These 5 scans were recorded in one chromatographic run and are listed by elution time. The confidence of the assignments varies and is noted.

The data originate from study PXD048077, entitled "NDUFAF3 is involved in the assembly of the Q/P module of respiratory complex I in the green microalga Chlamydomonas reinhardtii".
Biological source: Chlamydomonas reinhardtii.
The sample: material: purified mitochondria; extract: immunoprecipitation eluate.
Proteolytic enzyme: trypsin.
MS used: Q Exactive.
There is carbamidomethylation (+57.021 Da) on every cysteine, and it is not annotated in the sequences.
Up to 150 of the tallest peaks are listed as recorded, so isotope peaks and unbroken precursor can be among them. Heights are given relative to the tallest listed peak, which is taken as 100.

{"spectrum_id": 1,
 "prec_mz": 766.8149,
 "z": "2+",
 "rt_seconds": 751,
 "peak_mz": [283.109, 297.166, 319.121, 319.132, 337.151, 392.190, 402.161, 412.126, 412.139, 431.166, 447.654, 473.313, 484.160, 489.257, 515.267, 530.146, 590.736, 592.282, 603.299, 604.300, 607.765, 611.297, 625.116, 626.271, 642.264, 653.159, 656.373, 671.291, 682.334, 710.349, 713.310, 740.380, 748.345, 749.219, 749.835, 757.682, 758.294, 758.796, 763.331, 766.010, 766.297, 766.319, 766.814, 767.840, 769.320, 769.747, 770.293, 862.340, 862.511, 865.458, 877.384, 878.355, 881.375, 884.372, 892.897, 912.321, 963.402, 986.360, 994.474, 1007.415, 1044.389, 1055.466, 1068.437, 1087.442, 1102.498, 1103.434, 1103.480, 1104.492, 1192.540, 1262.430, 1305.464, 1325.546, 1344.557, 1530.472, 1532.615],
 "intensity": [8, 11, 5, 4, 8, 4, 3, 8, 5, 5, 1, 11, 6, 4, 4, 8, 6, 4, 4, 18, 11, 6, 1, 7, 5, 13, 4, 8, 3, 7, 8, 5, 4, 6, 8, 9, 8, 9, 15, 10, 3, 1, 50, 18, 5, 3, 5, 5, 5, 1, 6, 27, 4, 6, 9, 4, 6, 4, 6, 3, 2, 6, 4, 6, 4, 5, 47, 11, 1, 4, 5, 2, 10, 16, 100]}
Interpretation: EN(deam)GQPQN(deam)CGGQWR
Probability correct: 65%
Competing matches: ENGQ(deam)PQN(deam)CGGQWR (5%)
Neutral mass: 1531.615 Da
Fragment matches under the best match:
412.139 b4-18
431.166 y7-17(2+)
489.257 y3
603.299 y5
607.765 y10-17(2+)
758.294 precursor-17(2+)
758.796 precursor-17(2+) isotope
763.331 y6
766.814 precursor(2+)
770.293 b7
878.355 y7
912.321 b8-18
1044.389 b10
1103.480 y9
1104.492 y9 isotope
1532.615 precursor

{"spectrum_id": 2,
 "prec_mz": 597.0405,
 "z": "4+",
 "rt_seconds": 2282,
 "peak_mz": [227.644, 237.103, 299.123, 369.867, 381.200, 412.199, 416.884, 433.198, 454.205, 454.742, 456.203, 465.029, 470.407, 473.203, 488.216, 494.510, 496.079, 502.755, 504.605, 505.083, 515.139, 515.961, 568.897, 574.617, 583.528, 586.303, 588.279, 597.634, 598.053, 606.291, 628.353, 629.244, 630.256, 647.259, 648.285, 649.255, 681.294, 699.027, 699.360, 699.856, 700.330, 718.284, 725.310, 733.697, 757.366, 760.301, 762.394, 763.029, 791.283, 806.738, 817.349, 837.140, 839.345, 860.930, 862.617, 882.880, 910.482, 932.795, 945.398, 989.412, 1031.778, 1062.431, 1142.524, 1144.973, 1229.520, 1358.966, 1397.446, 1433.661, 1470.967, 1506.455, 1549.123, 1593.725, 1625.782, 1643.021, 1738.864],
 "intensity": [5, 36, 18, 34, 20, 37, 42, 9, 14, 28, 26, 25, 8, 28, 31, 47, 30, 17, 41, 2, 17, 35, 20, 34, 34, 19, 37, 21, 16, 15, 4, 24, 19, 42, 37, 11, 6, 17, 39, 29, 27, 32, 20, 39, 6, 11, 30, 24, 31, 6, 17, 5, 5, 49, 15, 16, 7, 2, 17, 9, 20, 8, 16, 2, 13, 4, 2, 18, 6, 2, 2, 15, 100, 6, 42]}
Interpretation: unknown
Neutral mass: 2384.133 Da

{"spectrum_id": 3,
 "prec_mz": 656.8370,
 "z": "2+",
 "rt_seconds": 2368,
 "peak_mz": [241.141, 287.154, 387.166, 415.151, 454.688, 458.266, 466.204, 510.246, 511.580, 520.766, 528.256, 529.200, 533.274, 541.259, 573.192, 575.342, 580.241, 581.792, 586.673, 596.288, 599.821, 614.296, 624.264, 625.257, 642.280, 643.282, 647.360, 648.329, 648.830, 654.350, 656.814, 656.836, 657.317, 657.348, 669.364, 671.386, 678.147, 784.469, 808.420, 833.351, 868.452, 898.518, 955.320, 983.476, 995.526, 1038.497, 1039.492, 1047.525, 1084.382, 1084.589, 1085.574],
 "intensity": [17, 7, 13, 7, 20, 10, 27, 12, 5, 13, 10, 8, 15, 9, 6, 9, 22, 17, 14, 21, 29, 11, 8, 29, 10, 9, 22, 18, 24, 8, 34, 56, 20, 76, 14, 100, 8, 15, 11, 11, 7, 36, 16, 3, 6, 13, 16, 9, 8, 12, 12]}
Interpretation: NN(deam)GQNLPLWQK
Probability correct: 80%
Competing matches: N(deam)NGQNLPLWQK (15%)
From protein: Mitochondrial substrate carrier protein (CHLRE_16g672650v5, A0A2K3CVN0); Position in protein: 74-84; Neutral mass: 1311.659 Da
Fragment matches under the best match:
415.151 b4
529.200 b5
599.821 y10(2+)
624.264 b6-18
625.257 b6-17
642.280 b6
648.329 precursor-17(2+)
648.830 precursor-17(2+) isotope
654.350 y5-17
656.836 precursor(2+)
671.386 y5
784.469 y6
898.518 y7
1038.497 b9
1039.492 b9 isotope

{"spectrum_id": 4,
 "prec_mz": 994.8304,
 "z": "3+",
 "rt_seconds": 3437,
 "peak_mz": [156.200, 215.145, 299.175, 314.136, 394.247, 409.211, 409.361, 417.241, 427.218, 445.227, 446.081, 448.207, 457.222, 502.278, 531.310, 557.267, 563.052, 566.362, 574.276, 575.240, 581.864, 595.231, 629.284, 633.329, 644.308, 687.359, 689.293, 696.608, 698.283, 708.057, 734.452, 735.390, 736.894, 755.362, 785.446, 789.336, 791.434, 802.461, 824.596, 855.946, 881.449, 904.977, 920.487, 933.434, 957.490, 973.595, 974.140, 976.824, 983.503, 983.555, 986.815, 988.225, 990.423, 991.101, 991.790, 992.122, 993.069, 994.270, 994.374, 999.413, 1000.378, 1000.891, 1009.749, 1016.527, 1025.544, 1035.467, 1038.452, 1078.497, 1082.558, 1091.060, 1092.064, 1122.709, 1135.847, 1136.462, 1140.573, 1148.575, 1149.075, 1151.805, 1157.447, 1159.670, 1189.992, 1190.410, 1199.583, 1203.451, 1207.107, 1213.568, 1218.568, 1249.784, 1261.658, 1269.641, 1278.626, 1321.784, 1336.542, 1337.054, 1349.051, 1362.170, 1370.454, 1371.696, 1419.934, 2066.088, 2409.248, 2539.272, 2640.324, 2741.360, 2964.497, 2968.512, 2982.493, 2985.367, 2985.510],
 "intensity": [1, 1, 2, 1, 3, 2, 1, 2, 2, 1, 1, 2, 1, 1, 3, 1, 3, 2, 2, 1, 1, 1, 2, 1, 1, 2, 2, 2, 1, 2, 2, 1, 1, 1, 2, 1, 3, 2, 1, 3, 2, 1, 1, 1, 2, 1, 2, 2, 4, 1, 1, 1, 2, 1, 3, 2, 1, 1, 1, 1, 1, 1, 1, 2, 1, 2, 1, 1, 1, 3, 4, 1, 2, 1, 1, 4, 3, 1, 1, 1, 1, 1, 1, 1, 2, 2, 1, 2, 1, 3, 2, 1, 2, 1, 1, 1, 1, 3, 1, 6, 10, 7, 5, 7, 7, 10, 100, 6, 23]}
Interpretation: ELTTEIDN(deam)NIEQISSYKSEITELRR
Probability correct: 50%
Competing matches: ELTTEIDNNIEQ(deam)ISSYKSEITELRR (35%); ELTTEIDNN(deam)IEQISSYKSEITELRR (5%)
From protein: Keratin, type I cytoskeletal 10 (KRT10, P13645); Position in protein: 346-370; Neutral mass: 2981.469 Da
Fragment matches under the best match:
394.247 y6(2+)
427.218 b4-18
445.227 b4
502.278 y8(2+)
574.276 b5
687.359 b6
791.434 y13(2+)
1082.558 y18-17(2+)
1091.060 y18(2+)
1148.575 y19(2+)
1149.075 y19(2+) isotope
1269.641 y21(2+)
1362.170 y23-17(2+)
2066.088 y17
2409.248 y20
2982.493 precursor

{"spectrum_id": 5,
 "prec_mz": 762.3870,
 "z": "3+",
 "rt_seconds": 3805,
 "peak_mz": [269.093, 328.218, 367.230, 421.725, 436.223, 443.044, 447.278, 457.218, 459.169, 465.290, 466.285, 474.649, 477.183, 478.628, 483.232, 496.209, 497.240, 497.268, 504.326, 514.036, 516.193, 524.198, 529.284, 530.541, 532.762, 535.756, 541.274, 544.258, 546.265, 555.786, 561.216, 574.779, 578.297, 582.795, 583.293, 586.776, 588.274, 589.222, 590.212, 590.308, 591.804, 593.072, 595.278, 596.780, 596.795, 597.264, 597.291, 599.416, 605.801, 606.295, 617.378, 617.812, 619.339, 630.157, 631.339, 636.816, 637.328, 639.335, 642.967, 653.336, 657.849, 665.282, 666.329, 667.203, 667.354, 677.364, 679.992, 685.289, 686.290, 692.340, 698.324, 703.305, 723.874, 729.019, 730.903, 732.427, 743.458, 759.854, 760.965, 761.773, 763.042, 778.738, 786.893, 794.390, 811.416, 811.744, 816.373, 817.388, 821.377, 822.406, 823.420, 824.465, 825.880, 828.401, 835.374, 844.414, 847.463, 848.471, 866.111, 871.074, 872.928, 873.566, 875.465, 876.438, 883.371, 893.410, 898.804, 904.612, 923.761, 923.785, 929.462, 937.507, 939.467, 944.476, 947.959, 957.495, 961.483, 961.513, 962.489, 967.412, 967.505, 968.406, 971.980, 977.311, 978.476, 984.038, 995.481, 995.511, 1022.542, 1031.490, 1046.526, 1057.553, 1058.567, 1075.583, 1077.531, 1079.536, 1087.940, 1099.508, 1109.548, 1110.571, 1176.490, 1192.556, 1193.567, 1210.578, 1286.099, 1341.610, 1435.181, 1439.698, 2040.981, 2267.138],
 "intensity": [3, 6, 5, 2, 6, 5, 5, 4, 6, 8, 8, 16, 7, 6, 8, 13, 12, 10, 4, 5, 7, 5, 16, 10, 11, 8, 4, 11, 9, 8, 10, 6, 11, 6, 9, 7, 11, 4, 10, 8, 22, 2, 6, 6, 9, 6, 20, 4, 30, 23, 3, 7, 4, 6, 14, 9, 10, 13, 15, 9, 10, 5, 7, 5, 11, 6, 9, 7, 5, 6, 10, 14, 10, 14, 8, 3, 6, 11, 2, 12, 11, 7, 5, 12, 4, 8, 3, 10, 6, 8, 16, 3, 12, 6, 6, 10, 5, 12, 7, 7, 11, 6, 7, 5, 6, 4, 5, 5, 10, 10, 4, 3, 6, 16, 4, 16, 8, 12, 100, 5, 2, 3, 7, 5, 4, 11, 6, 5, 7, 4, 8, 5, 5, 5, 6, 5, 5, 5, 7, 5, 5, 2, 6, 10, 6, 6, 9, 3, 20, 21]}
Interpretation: IITHPN(deam)FNGNTLDN(deam)DIMLIK
Probability correct: 45%
Competing matches: IITHPNFN(deam)GNTLDN(deam)DIMLIK (15%)
Neutral mass: 2284.139 Da
Fragment matches under the best match:
328.218 b3
447.278 b4-18
465.290 b4
504.326 y4
529.284 y9-18(2+)
546.265 b10-18(2+)
596.795 b11-18(2+)
597.291 b11-17(2+)
605.801 b11(2+)
637.328 y11-17(2+)
653.336 b12-18(2+)
677.364 b6
732.427 y6
825.880 b15-18(2+)
847.463 y7
944.476 y8-18
962.489 y8
967.505 a9
978.476 b9-17
995.481 b9
1057.553 y9-18
1075.583 y9
1077.531 y19-18(2+)
1109.548 b10
1192.556 b11-18
1193.567 b11-17
1210.578 b11
2040.981 y18-18